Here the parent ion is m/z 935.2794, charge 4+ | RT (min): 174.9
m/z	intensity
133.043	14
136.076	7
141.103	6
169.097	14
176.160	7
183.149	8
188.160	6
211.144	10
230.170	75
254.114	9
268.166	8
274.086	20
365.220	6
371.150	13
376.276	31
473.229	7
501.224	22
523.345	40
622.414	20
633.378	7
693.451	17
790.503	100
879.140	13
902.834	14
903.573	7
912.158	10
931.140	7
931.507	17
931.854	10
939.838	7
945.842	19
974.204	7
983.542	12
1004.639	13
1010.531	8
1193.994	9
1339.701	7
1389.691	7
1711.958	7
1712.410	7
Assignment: [Acetyl]-AC[Carbamidomethyl]ARPLISVYSEK[TMT6plex]GESSGK[TMT6plex]NVTLPAVFK[TMT6plex]
Confidence: 90%
Molecular formula: C159[13C]12H280N39[15N]3O48S
Theoretical neutral mass: 3737.0795 Da
Mass error: +2.4 ppm
Matched intensity: 75%
Cleavages seen: 11 of 27
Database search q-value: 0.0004
Protein's organism: Mus musculus
Fragment assignments:
mz,ion
133.043,Imm-C(cam)
136.076,Imm-Y
141.103,internal PA-CO
169.097,internal PA
183.149,internal PL-CO
211.144,internal PL
230.170,whole tag
268.166,internal PAV
274.086,b2
376.276,y1
473.229,a4
501.224,b4
523.345,y2
622.414,y3
693.451,y4
790.503,y5
879.140,b20^3
912.158,b21^3
945.842,b22^3
983.542,b23^3
1004.639,y7
1389.691,b12

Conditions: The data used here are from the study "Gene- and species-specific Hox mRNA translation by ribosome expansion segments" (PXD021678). Sample species: Mus musculus. The sample: strain: C3H/10T1/2; material: cell lysate; extract: 4xS1m aptamer RNA pulldown, RNase A eluate. The digest was prepared with trypsin. How were the spectra acquired? On LTQ Orbitrap Elite, using HCD.